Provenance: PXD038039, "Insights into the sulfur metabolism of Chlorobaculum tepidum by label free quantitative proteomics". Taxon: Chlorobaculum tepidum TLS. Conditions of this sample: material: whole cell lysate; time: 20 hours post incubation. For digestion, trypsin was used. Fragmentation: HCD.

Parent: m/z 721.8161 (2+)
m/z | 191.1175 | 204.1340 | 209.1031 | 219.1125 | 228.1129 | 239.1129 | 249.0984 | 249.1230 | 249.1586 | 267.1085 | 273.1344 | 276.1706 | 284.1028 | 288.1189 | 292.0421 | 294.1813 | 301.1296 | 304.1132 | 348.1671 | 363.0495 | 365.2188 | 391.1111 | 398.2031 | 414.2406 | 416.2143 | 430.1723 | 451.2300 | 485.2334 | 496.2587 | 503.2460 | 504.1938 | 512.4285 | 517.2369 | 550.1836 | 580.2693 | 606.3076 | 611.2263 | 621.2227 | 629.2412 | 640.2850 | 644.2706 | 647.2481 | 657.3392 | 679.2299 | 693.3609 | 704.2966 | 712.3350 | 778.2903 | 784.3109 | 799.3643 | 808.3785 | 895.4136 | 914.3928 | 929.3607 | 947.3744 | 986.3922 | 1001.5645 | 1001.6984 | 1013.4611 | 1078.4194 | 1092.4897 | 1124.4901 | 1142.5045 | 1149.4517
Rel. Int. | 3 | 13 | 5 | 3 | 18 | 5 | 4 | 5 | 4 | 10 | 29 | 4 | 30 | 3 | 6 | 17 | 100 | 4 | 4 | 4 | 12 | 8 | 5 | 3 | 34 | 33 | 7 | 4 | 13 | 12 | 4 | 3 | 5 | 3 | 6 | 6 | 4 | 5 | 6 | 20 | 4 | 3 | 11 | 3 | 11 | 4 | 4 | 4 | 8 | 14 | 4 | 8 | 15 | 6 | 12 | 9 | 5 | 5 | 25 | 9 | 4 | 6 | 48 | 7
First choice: YHEVDSSEMAFK (very high)
Mods: none; Elemental formula: C63H91N15O22S; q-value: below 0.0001; Source protein: Elongation factor G (fusA-1, Q8KAG9); Residues: 579-590; Stretches of unproven order: S7-E8, F11-K12
Fragment annotation: b2 at 301.1296, y10 at 1142.5045, b3 at 430.1723, a2 at 273.1344, y9 at 1013.4611, y11^2+ at 640.2850, y2 at 294.1813, y8 at 914.3928, y7 at 799.3643, y4 at 496.2587, y3 at 365.2188, b8 at 947.3744, int. HE at 267.1085, b9 at 1078.4194, b10 at 1149.4517, b8-18 at 929.3607, y10-18 at 1124.4901, int. HE-28 at 239.1129, y6 at 712.3350, int. HE-18 at 249.0984, b5 at 644.2706, int. SSE at 304.1132, y2-18 at 276.1706, int. AF at 219.1125, int. AF-28 at 191.1175
Likely also present: GNDNM(+15.99)SDLEFER (2+), giving y3 at 451.2300, y4 at 580.2693, y5 at 693.3609, y6 at 808.3785, y7 at 895.4136